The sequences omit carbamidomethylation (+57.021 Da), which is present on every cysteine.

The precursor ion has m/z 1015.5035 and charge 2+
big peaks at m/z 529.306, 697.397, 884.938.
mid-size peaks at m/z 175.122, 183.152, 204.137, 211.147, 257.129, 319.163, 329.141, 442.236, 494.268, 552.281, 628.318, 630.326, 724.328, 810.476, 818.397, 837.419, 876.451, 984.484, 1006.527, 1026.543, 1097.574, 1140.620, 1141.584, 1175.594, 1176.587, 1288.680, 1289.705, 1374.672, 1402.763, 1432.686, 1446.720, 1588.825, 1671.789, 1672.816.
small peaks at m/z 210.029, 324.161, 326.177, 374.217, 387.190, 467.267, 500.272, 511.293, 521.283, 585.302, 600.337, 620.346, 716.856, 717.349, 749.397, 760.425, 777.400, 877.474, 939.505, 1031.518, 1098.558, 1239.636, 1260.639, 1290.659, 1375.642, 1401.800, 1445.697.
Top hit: GGFPPEANYLFLGDYVDR
Confidence: high
Alternative assignments: none
Modifications: none
Molecular formula: C95H132N22O28
Monoisotopic mass: 2028.9581 Da
Error: +16.9 ppm
Bonds covered: 11 of 17
Protein's organism: Homo sapiens
Measured neutral mass: 2028.992 Da
Termini: one end was not made by the enzyme
Assignments: 175.12 y1; 552.28 y4; 724.33 y6; 837.42 y7; 984.48 y8; 1097.57 y9; 1260.64 y10; 1374.67 y11; 1445.70 y12; 1671.79 y14; 884.94 y15^2+

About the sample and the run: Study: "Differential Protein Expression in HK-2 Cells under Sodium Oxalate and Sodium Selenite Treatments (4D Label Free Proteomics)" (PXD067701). Taxon: Homo sapiens. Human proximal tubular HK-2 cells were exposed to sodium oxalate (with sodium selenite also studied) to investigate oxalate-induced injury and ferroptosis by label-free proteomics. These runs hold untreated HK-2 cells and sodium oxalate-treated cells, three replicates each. Sample details: strain: HK-2; material: cells. The digestion used trypsin. Tandem mass spectra were obtained on Q Exactive by means of HCD fragmentation.